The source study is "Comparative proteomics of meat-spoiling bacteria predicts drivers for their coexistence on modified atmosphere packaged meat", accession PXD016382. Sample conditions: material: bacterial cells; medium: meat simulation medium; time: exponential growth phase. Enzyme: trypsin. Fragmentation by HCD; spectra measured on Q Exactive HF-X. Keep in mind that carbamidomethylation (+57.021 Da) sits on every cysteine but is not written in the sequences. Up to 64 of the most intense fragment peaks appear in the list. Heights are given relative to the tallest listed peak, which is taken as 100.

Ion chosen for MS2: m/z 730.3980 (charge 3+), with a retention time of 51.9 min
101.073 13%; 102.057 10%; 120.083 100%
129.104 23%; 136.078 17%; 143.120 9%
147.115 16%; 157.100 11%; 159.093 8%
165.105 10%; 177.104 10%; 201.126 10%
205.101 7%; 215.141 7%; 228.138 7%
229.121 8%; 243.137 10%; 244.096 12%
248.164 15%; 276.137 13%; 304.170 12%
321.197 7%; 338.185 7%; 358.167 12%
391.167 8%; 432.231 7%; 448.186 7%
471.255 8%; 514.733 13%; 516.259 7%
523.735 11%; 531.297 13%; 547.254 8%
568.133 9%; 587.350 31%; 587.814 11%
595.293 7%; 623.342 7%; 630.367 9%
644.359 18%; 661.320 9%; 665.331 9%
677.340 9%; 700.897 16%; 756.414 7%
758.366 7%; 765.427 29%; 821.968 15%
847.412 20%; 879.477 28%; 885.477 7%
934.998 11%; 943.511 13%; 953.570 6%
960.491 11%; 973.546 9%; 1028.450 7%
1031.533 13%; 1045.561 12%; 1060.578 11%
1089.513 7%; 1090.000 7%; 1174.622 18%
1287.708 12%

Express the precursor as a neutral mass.
Take the m/z, subtract 1.00728, multiply what remains by 3, and you get 2188.172 Da.

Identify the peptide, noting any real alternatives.
VGFQDIEILNSSNGKPEITK, probability 0.99

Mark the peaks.
120.083: F immonium; 587.350: y5; 765.427: y14++; 879.477: y16++; 129.104: a2; 644.359: y12++; 1174.622: y11; 147.115: y1; 700.897: y13++; 248.164: y2; 821.968: y15++; 276.137: internal FQ; 101.073: Q immonium; 943.511: y17++; 1045.561: y19++; 244.096: internal QD; 358.167: internal DIE; 304.170: b3; 1287.708: y12; 1060.578: y10; 934.998: y17-NH3++; 587.814: y11++; 157.100: b2; 201.126: internal DI-CO; 177.104: internal GF-CO; 243.137: internal IE; 102.057: E immonium; 973.546: y9; 471.255: internal DIEI; 391.167: internal FQD; 547.254: b5; 229.121: internal DI; 215.141: internal IT; 228.138: internal LN; 205.101: internal GF; 448.186: internal GFQD; 756.414: y14-H2O++; 432.231: b4

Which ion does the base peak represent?
What appears at m/z 120.083 is F immonium, namely the immonium ion of phenylalanine.

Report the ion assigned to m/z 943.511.
Assignment for m/z 943.511: y17++, i.e. the last 17 residues (QDIEILNSSNGKPEITK), charge 2+.

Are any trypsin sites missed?
No missed cleavages.